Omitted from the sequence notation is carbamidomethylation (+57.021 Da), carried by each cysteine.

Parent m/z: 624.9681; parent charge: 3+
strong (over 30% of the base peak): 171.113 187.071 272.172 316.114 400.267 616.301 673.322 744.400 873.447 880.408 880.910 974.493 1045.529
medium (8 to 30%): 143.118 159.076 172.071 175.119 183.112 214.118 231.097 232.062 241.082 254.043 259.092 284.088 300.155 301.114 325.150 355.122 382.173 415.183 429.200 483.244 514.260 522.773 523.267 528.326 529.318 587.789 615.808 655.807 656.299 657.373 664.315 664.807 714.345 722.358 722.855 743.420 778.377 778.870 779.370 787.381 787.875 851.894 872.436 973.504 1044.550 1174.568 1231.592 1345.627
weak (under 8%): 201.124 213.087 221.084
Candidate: LGEEVNGEATESQ(+0.98)QKPR
Assignment confidence: highly likely, 85%
Close rivals: LGEEVNGEATESQQ(+0.98)KPR, less likely, 10%
Same sequence; the site is what is uncertain.
Modifications: deamidation on Q13; Molecular formula: C76H125N23O32; Monoisotopic mass: 1871.8861 Da; Share of listed intensity explained: 84%; Protein: Exonuclease 3'-5' domain-containing protein 2 (EXD2, Q9NVH0); Protein positions: 300-316
Fragment ions for the first candidate: a2+ at 143.118, int(GE-CO) at 159.076, b2+ at 171.113, int(NG) at 172.071, y1+ at 175.119, int(GE) at 187.071, int(TE-H2O) at 213.087, int(VN) at 214.118, int(TE) at 231.097, int(EE-H2O) at 241.082, int(EE) at 259.092, y2+ at 272.172, b3+ at 300.155, int(NGE) at 301.114, int(GEE) at 316.114, y3+ at 400.267, int(GEEV) at 415.183, b4+ at 429.200, y9-H2O++ at 514.260, y9++ at 523.267, y4+ at 528.326, y10++ at 587.789, y11++ at 616.301, y5+ at 657.373, y12-H2O++ at 664.315, y12-NH3++ at 664.807, y12++ at 673.322, y13-NH3++ at 714.345, y13++ at 722.855, y6+ at 744.400, y14-H2O++ at 778.377, y14-NH3++ at 778.870, y14-NH3++ isotope at 779.370, y14++ at 787.381, y15++ at 851.894, y7+ at 873.447, y16++ at 880.408, y16++ isotope at 880.910, y8+ at 974.493, y9+ at 1045.529, y10+ at 1174.568, y11+ at 1231.592, y12+ at 1345.627

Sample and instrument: Sample source (organism): Homo sapiens. Protease for the digest: trypsin. Peptide fragmentation: HCD.